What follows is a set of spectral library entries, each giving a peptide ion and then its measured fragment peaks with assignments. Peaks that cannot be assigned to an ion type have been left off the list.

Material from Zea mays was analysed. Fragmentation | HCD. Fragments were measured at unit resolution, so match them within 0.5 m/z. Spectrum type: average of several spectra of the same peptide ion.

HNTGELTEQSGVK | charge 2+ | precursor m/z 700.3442
-----
147.05	262 y1,
224.04	89 a2,
234.99	280 b2-17,
246.08	96 y2,
252.02	999 b2,
303.10	196 y3,
324.11	62 y6(2+),
353.05	102 b3,
372.13	64 y4-18,
390.17	252 y4,
391.16	68 y4 13C,
500.23	108 y5-18,
501.19	136 y5-17,
518.15	193 y5,
522.16	62 b5-17,
539.19	180 b5,
634.15	92 b6-18,
647.30	185 y6,
652.23	127 b6,
691.48	784 p-18(2+),
735.33	93 b7-18,
748.31	235 y7,
749.35	84 y7 13C,
861.41	183 y8,
862.55	131 y8 13C,
864.35	72 b8-18,
882.21	112 b8,
883.23	69 b8 13C,
990.52	72 y9,
1010.36	66 b9,
1047.35	321 y10,
1048.39	144 y10 13C,
1130.48	120 y11-18,
1137.38	65 b11-17,
1148.43	689 y11,
1149.44	316 y11 13C,
1154.41	135 b11,
1253.55	68 b12,
1262.53	444 y12,
1263.60	250 y12 13C
-----
Est. probability: 99%

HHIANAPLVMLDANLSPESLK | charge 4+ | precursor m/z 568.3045
-----
147.15	90 y1,
275.18	155 b2,
287.34	271 b5(2+) or y5(2+),
322.86	283 b6(2+),
347.30	183 y3,
370.25	129 b3-18,
371.40	438 b7(2+),
441.30	65 b4-18,
476.44	80 y4,
477.51	388 b9(2+),
555.44	82 y5-18 or b5-18,
573.44	999 y5,
574.42	381 y5 13C,
616.38	86 a6,
642.48	106 y6-18 or b18(3+),
644.43	664 b6,
645.46	318 b6 13C,
657.20	159 b12(2+),
660.45	581 y6,
661.52	257 y6 13C,
740.62	65 b14-18(2+),
741.48	109 b7,
749.63	73 b14(2+),
773.55	159 y7,
774.40	79 y7 13C,
837.54	65 b8-17,
854.58	371 b8,
855.58	240 b8 13C,
887.56	97 y8,
953.61	244 b9,
954.65	183 b9 13C,
958.61	73 y9,
1073.61	96 y10,
1084.72	85 b10,
1085.69	70 b10 13C
-----
Est. probability: 99%

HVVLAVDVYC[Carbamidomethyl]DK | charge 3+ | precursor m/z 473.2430
-----
147.15	267 y1,
237.15	554 b2,
244.22	104 y2-18,
318.22	348 b3-18,
422.22	650 y3,
449.32	491 b4,
585.30	999 y4,
619.46	158 b6,
684.45	374 y5,
799.41	575 y6,
800.42	175 y6 13C
-----
Est. probability: 99%

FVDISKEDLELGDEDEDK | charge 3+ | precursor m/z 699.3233
-----
229.20	197 b2-18,
262.18	185 y2,
630.41	863 y11-18(2+),
635.39	249 y5,
767.75	199 y13(2+),
801.58	92 b7-18,
807.39	999 y7,
808.38	309 y7 13C,
811.64	226 y14(2+),
920.48	555 y8,
921.47	171 y8 13C,
925.68	465 y16(2+),
934.59	120 b8,
1031.50	79 y9-18,
1049.52	270 y9,
1050.51	82 y9 13C,
1162.61	105 y10,
1176.66	131 b10,
1277.62	151 y11,
1406.72	196 y12
-----
Est. probability: 99%